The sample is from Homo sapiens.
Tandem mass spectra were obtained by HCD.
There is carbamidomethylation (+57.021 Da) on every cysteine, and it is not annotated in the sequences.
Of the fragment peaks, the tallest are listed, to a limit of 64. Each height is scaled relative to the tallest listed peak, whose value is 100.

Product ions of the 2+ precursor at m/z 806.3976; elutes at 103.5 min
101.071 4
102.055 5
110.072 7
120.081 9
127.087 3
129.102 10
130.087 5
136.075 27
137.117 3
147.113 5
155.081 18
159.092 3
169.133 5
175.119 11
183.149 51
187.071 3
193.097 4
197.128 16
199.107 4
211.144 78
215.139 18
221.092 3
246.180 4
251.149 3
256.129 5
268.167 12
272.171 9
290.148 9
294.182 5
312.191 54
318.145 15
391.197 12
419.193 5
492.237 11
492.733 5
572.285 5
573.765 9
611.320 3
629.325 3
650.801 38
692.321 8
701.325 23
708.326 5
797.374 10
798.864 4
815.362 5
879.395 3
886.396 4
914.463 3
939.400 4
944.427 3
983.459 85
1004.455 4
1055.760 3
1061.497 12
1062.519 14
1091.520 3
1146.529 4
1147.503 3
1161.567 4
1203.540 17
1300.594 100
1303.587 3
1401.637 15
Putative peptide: PLTPGYPANEYAYR [0.99]
Formula: C75H106N18O22; Theoretical neutral mass: 1610.7729 Da; Share of listed intensity explained: 78%; From protein: Glutamate carboxypeptidase 2 (FOLH1, Q04609); Protein positions: 267-280; Protein's organism: Homo sapiens; Order not shown by the fragments: P1-L2, Y11-Y13
Fragment matches: y11 1300.594; y8 983.459; b2 211.144; b3 312.191; a2 183.149; y11 2+ 650.801; imm Y 136.075; y5 701.325; internal LT 215.139; internal PG 155.081; y10 1203.540; internal LT-H2O 197.128; internal PGY 318.145; y12 1401.637; y1 175.119; y8 2+ 492.237; y9 2+ 573.765; y12-H2O 2+ 692.321; internal TPG 256.129; imm E 102.055; y4 572.285; internal TPGY 419.193; y6 815.362; b3-H2O 294.182; internal GY-CO 193.097; y9 1146.529; internal TP 199.107; y7 886.396; internal GY 221.092; internal PG-CO 127.087; b6-H2O 611.320; b6 629.325